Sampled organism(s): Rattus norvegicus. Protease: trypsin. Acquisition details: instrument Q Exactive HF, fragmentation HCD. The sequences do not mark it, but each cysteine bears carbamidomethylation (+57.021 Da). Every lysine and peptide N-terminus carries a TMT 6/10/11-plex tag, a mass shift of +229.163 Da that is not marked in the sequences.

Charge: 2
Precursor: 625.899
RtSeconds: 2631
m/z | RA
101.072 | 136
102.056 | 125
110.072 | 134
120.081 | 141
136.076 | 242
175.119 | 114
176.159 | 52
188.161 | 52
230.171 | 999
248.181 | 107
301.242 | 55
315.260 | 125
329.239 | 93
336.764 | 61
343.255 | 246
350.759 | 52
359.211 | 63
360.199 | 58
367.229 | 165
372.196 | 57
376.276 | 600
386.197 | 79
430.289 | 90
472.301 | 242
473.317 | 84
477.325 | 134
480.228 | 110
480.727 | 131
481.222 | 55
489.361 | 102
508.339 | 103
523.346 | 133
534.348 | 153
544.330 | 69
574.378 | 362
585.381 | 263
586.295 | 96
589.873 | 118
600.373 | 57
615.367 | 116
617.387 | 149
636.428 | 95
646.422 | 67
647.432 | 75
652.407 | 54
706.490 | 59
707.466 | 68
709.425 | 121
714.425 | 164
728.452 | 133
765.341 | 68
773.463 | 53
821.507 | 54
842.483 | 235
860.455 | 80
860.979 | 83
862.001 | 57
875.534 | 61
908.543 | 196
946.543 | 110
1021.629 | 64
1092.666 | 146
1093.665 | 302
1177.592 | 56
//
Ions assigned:
  376.276 y1
  523.346 y2
  636.428 y3
  707.466 y4
  821.507 y5
  908.543 y6
  343.255 b1
  430.289 b2
  544.330 b3
  615.367 b4
  728.452 b5
  315.260 a1
  617.387 p-NH3 2+
  120.081 F immonium
  230.171 intact tag
Potential peptides:
1) LSNALFK - 99%
Formula: C53[13C]8H101N11[15N]2O14; Share of listed intensity explained: 37%; Cleavages seen: 6 of 6; Protein: Poly [ADP-ribose] polymerase (Parp14, F1LZ05); Species: Rattus norvegicus; Stretches of unproven order: none
Probably mixed in: ELIEQLQNKPSDLGTK (4+), giving b2 472.301, y2 477.325, y3 534.348, b3 585.381, y4 647.432, b4 714.425, b5 842.483, y7 946.543